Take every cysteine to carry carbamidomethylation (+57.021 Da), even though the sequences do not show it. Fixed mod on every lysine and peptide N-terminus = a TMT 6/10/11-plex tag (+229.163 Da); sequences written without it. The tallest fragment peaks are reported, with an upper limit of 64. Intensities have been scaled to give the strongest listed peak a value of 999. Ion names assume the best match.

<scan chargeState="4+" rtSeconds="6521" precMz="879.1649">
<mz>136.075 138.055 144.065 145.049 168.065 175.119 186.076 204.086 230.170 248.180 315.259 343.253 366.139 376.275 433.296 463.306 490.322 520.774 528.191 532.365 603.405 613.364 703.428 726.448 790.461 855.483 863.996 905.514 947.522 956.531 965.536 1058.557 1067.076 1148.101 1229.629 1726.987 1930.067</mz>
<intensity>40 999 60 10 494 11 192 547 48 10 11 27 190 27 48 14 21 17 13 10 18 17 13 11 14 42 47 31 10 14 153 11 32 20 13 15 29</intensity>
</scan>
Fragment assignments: 376.275 y1 +K, 433.296 y2 +G, 532.365 y3 +V, 703.428 y5 +GN, 790.461 y6 +S, 343.253 b1 +L, 490.322 b2 +F, 603.405 b3 +L, 315.259 a1, 138.055 HexNAc fragment, 144.065 HexNAc fragment, 168.065 HexNAc-2H2O, 186.076 HexNAc-H2O, 204.086 HexNAc, 366.139 HexHexNAc, 528.191 Hex2HexNAc, 863.996 Y0 2+, 965.536 Y1 2+, 1067.076 Y2 2+, 1148.101 Y3 2+, 1726.987 Y0, 1930.067 Y1, 136.075 imm Y, 230.170 whole tag
Proposed sequence: LFLGN[+1784.6344]YSGNVGK at M+2 (90%)
Chemical formula: C142[13C]8H241N21[15N]2O71
Calculated mass: 3510.6164 Da
Cleavages seen: 8 of 11
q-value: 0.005
Protein match: Angiopoietin-related protein 7 (Angptl7, Q8R1Q3)
Precursor neutral mass: 3512.630 Da (M+2 peak)
Residues the ladder does not order: G4-Y6, G8-N9

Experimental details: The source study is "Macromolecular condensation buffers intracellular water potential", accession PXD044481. Species sampled: Mus musculus. Experimental condition: material: primary lung fibroblasts; tmt channels: control, hypoosmotic, hyperosmotic, low temperature, high temperature (duplicates) mixed in one run. Proteolysis: trypsin. The mass spectrometer used was Q Exactive, with HCD as the fragmentation method.